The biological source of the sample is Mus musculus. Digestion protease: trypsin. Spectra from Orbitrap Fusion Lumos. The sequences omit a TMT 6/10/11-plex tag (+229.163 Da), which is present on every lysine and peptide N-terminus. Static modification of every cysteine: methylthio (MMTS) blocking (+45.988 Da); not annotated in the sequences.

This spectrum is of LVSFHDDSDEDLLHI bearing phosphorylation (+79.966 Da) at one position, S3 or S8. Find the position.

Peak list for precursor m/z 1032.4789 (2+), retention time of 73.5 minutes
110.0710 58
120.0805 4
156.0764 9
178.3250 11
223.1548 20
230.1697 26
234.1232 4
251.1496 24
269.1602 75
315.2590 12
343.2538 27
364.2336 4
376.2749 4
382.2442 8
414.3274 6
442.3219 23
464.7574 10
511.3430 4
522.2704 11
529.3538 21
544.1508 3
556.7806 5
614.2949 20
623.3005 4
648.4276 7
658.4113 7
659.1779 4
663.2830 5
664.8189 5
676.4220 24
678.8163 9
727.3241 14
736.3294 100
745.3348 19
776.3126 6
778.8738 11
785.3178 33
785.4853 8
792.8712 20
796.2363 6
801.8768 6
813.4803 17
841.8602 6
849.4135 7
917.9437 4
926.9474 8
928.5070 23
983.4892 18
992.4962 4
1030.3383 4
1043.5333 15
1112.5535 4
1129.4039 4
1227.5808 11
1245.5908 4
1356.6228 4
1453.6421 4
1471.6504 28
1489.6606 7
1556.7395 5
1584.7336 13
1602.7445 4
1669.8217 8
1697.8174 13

The modification is assigned to S8: LVSFHDDS[Phospho]DEDLLHI. Checked against b3 at 529.3538, b4 at 676.4220 and b6 at 928.5070: S8 fits, no fit for S3.

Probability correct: 99%
Marked peaks:
110.0710  imm H
120.0805  imm F
230.1697  intact tag
251.1496  y2-H2O
269.1602  y2
315.2590  a1
343.2538  b1
364.2336  y3-H2O
382.2442  y3
414.3274  a2
442.3219  b2
511.3430  b3-H2O
522.2704  b7 2+
529.3538  b3
556.7806  b8-H3PO4 2+
614.2949  b9-H3PO4 2+
648.4276  a4
658.4113  b4-H2O
663.2830  b9 2+
676.4220  b4
678.8163  b10-H3PO4 2+
736.3294  b11-H3PO4 2+
776.3126  b11-H2O 2+
785.3178  b11 2+
785.4853  a5
792.8712  b12-H3PO4 2+
813.4803  b5
841.8602  b12 2+
849.4135  b13-H3PO4 2+
917.9437  b14-H3PO4 2+
928.5070  b6
983.4892  precursor-H3PO4 2+
1043.5333  b7
1112.5535  b8-H3PO4
1227.5808  b9-H3PO4
1356.6228  b10-H3PO4
1471.6504  b11-H3PO4
1584.7336  b12-H3PO4
1697.8174  b13-H3PO4